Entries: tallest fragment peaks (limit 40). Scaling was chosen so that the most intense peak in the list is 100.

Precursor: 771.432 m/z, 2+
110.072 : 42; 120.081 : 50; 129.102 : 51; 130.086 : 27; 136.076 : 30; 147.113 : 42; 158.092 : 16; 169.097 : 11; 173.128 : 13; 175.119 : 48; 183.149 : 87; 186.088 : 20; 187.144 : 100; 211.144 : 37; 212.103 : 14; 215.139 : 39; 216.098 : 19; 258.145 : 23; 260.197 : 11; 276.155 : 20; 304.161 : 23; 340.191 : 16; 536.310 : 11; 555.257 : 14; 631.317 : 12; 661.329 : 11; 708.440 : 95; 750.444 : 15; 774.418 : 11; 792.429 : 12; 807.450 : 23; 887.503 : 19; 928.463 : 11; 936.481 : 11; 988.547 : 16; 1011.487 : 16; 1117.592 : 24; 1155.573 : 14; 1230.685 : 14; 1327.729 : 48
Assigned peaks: 110.072: imm. H, 120.081: imm. F, 129.102: y1-H2O, 130.086: y1-NH3, 147.113: y1, 183.149: internal LP-CO, 187.144: a2, 211.144: internal LP, 215.139: b2, 258.145: y2-H2O, 276.155: y2, 340.191: internal PIE, 536.310: y4, 750.444: y6, 774.418: b7-H2O, 792.429: b7, 887.503: y7, 988.547: y8, 1117.592: y9, 1230.685: y10, 1327.729: y11
Top hit: TLPIETHTLFIEK (99%)
PTMs: none | Molecular formula: C72H116N16O21 | Calculated mass: 1540.8501 Da | Matched intensity: 63% | Cleavages seen: 9 of 12 | Cleavage: one end was not made by the enzyme | Order not shown by the fragments: T1-L2, T8-L9, F10-I11

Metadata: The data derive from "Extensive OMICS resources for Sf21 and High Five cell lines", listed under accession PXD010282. Organisms in this study: Spodoptera frugiperda and Trichoplusia ni. Experimental condition: strain: Sf21; material: cells; extract: tryptic peptides, high pH reversed-phase prefractionated; method: MaxQuant Andromeda peak list, HCD FTMS. Enzyme: trypsin. These are deconvoluted peaks, so an ion of higher charge, the precursor included, can appear at its 1+ m/z.